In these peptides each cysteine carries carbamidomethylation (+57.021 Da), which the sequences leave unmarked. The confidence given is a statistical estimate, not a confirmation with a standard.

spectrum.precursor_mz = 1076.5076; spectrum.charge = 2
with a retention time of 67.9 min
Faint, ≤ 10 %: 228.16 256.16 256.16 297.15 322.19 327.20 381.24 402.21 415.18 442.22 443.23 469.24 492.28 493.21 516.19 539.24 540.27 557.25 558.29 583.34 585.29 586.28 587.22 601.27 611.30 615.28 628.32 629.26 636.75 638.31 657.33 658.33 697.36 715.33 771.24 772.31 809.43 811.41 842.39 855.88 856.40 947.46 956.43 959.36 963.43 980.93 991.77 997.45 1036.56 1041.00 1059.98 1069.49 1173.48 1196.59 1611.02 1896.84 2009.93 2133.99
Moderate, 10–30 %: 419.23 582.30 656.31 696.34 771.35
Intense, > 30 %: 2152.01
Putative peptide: AAIADDVDANCGGLLNYPFR
Posterior probability: 0.99
Runners-up: none
Chemical formula: C93H142N26O31S
Mass error: -2.3 ppm
Matched intensity: 76%
Bonds covered: 16 of 19
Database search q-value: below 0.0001
Measured neutral mass: 2151.001 Da
Residues whose order the peaks leave open: A4-D5, G13-L14, F19-R20
Annotation:
256.16 b3
322.19 y2
402.21 y3-NH3
419.23 y3
442.22 b5
539.24 b6-H2O
557.25 b6
582.30 y4
638.31 b7-H2O
656.31 b7
696.34 y5
771.35 b8
809.43 y6
842.39 b9
956.43 b10
1036.56 y9
1041.00 y19^2
1173.48 b12
1196.59 y10
1896.84 y17
2009.93 y18
2152.01 precursor

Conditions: Protein cleavage by trypsin.